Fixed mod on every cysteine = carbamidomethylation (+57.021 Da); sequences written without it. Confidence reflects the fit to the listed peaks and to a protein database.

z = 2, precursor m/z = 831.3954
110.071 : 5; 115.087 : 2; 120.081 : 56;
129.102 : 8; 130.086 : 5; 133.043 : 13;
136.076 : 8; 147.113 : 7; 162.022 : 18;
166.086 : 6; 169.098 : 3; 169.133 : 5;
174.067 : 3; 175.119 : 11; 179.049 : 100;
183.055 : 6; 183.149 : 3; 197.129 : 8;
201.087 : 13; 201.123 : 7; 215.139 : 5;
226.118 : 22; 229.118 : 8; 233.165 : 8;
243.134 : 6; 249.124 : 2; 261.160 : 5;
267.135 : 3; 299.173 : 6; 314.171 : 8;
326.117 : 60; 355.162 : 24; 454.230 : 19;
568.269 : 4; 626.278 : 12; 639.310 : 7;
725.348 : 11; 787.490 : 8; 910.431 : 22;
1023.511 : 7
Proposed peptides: {"VGDPQEVNAIAELFC": "probable, 90%"}
PTMs: only the fixed ones | Mass error: -0.3 ppm | Matched intensity: 81% | Bonds covered: 6 of 14 | Termini: one end was not made by the enzyme | Order not fixed by the main ion series: V1-E6, N8-A9, A11-L13
Peaks accounted for: 120.081 = Imm-F, 129.102 = a2, 133.043 = Imm-C(cam), 179.049 = y1, 201.087 = internal-AE, 201.123 = internal-EV-CO, 215.139 = internal-EL-CO, 226.118 = internal-PQ, 229.118 = internal-EV, 233.165 = internal-LF-CO, 243.134 = internal-EL, 261.160 = internal-LF, 299.173 = internal-NAI, 314.171 = internal-IAE, 326.117 = y2, 355.162 = internal-PQE, 454.230 = internal-PQEV, 568.269 = internal-PQEVN, 626.278 = b6, 639.310 = internal-PQEVNA, 725.348 = b7, 910.431 = b9, 1023.511 = b10

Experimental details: The study's record names Spodoptera frugiperda and Trichoplusia ni. Experimental condition: strain: Sf21; material: cells; extract: tryptic peptides, high pH reversed-phase prefractionated; method: MaxQuant Andromeda peak list, HCD FTMS. Digestion was done with trypsin. These are deconvoluted peaks, so an ion of higher charge, the precursor included, can appear at its 1+ m/z.